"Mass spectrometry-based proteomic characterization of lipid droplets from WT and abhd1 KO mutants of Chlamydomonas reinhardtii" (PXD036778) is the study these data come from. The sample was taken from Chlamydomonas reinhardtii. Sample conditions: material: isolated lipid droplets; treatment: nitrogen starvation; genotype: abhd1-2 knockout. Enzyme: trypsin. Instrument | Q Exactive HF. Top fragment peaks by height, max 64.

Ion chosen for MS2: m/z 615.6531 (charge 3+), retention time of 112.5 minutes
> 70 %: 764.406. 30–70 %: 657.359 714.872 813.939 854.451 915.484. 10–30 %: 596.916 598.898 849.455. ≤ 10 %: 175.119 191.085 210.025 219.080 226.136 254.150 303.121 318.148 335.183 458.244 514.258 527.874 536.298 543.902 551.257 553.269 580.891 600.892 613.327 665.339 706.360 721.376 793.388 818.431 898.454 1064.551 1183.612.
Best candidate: M[Oxidation]AVVDLERPPAWFAAR
ID confidence: 99%
Molecular formula: C84H129N23O22S; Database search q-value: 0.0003; Protein match: DUF1365-domain-containing protein (CHLRE_06g269300v5, A0A2K3DN87); Protein positions: 1-16; Neutral mass: 1843.937 Da; Order taken from the database: L6-E7, A11-A15
Peaks accounted for:
ion	m/z
y1	175.119
y6	721.376
y7	818.431
y8	915.484
y8(2+)	458.244
y9(2+)	536.298
y11(2+)	657.359
y12(2+)	714.872
y13(2+)	764.406
y14(2+)	813.939
y15(2+)	849.455
b2	219.080
b3	318.148
y8-17	898.454
y12-17(2+)	706.360
b3-64	254.150
a2	191.085
int(DLER)	514.258